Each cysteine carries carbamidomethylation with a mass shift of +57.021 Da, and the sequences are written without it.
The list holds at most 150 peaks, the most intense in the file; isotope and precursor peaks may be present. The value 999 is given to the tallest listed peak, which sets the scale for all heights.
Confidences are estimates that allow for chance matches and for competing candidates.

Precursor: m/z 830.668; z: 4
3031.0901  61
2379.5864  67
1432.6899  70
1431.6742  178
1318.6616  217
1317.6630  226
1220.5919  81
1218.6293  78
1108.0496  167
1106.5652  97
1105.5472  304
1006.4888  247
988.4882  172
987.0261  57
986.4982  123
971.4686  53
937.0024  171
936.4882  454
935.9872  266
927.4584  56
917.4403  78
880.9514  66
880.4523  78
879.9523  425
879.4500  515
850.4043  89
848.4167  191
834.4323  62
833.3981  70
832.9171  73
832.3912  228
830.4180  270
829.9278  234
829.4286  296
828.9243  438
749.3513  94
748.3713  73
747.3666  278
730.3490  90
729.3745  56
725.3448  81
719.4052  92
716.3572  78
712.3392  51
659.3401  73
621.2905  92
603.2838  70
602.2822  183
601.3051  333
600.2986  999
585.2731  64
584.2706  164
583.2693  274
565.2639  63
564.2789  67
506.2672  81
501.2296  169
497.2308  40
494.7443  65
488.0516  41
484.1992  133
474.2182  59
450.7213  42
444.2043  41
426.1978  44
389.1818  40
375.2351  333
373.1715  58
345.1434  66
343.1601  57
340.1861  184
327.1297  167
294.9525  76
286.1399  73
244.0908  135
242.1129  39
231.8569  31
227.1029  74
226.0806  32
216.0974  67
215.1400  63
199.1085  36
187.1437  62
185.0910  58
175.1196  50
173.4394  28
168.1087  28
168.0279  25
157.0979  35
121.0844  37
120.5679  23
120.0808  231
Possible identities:
1. PSTTNVFTSAVDQTITPELPEEKDKTDSLR	high, 99%
PTMs: none; Molecular formula: C142H231N37O54; Calculated monoisotopic mass: 3318.6467 Da; Intensity explained: 74%; Backbone bonds with an ion: 17 of 29; Protein: Odontogenic ameloblast-associated protein (ODAM, A1E959); Measured neutral mass: 3318.643 Da; Order not shown by the fragments: P1-S2, T4-N5, S9-A10, Q13-T14, P17-L19, P20-K23, K25-D27, S28-L29
Fragment assignments:
120.0808 → imm(F)
121.0844 → imm(F) M+1
157.0979 → a2
175.1196 → y1
185.0910 → b2
187.1437 → internal TI-CO
199.1085 → internal TP
215.1400 → internal TI
216.0974 → internal TN
227.1029 → internal PE
244.0908 → internal DQ
286.1399 → b3
327.1297 → internal DQT-H2O
340.1861 → internal PEL
343.1601 → internal VDQ
345.1434 → internal DQT
373.1715 → internal EKD
375.2351 → y3
484.1992 → b5-NH3
501.2296 → b5
583.2693 → b6-NH3
584.2706 → b6-NH3 M+1
585.2731 → b6-NH3 M+2
600.2986 → b6
601.3051 → b6 M+1
659.3401 → y11²⁺
719.4052 → y6
730.3490 → b7-NH3
747.3666 → b7
748.3713 → b7 M+1
828.9243 → y14²⁺
829.4286 → y14²⁺ M+1
829.9278 → y14²⁺ M+2
834.4323 → y7
848.4167 → b8
879.4500 → y15²⁺
879.9523 → y15²⁺ M+1
880.4523 → y15²⁺ M+2
880.9514 → y15²⁺ M+3
917.4403 → b9-H2O
935.9872 → y16²⁺
936.4882 → y16²⁺ M+1
1006.4888 → b10
1105.5472 → b11
1108.0496 → y19²⁺
1220.5919 → b12
1317.6630 → y11
1318.6616 → y11 M+1
1431.6742 → b14-H2O
1432.6899 → b14-H2O M+1

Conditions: The sample was prepared from Homo sapiens. Protein digestion was performed with trypsin. Fragmentation mode: HCD.